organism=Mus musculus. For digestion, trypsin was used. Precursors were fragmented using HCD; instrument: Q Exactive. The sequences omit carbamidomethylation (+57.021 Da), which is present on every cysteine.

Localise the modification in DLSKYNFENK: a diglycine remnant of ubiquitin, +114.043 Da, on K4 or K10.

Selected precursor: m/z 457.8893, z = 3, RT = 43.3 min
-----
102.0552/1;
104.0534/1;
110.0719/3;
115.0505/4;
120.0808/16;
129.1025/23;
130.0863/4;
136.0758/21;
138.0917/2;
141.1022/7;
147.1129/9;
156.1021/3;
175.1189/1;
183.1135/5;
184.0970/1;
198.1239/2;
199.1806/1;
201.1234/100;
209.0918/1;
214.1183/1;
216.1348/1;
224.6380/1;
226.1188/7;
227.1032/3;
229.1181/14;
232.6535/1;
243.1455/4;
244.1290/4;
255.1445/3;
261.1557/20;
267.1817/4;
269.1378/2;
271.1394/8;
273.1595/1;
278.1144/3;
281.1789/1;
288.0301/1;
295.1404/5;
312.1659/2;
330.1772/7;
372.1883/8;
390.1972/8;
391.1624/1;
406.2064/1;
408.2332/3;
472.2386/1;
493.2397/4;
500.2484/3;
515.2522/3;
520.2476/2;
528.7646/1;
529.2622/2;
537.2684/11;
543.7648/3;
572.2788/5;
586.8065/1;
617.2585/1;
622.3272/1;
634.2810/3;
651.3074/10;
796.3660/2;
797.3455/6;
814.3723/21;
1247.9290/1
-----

Judged by y1+ at 147.1129, y4+ at 537.2684 and y6+ at 814.3723, the fit is to K4 and not to K10. K4 is the modified position, so the peptide reads DLSK[+114.0429]YNFENK.

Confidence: 0.99
Marked peaks: 147.11 y1+, 261.16 y2+, 390.20 y3+, 537.27 y4+, 269.14 y4++, 651.31 y5+, 814.37 y6+, 528.76 y7++, 572.28 y8++, 229.12 b2+, 129.10 y1-H2O+, 130.09 y1-NH3+, 243.15 y2-H2O+, 244.13 y2-NH3+, 372.19 y3-H2O+, 520.25 y4-NH3+, 634.28 y5-NH3+, 796.37 y6-H2O+, 797.35 y6-NH3+, 271.14 b4-NH3++, 201.12 a2+, 278.11 YN internal, 312.17 SK[+114.0429]-H2O internal, 330.18 SK[+114.0429] internal, 391.16 NFE internal, 406.21 K[+114.0429]Y internal, 493.24 SK[+114.0429]Y internal, 102.06 Imm-E, 120.08 Imm-F, 136.08 Imm-Y